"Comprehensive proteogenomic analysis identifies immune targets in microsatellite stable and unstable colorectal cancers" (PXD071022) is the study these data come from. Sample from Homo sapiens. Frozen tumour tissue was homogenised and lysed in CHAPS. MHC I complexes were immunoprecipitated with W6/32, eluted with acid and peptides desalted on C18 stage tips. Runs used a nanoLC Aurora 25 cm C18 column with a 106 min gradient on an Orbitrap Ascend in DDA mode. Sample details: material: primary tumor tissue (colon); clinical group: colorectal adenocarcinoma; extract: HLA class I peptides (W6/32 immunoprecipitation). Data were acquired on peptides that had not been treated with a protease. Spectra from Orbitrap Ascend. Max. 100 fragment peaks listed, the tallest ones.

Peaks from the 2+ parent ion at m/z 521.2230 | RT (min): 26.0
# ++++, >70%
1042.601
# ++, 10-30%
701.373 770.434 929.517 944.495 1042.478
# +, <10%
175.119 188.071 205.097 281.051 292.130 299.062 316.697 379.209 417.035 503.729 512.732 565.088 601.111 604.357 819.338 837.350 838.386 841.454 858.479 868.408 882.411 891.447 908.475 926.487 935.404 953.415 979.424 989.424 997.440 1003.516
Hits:
1. HHTTDSASW, 0.90
Elemental formula: C44H60N14O16
Precursor error: +0.3 ppm
Backbone bonds with an ion: 2 of 8
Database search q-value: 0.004
Protein match: DNA polymerase zeta catalytic subunit (REV3L, O60673)
Neutral mass: 1040.431 Da
Explained peaks: y1 205.097, y2 292.130, b8-H2O 819.338, b8 837.350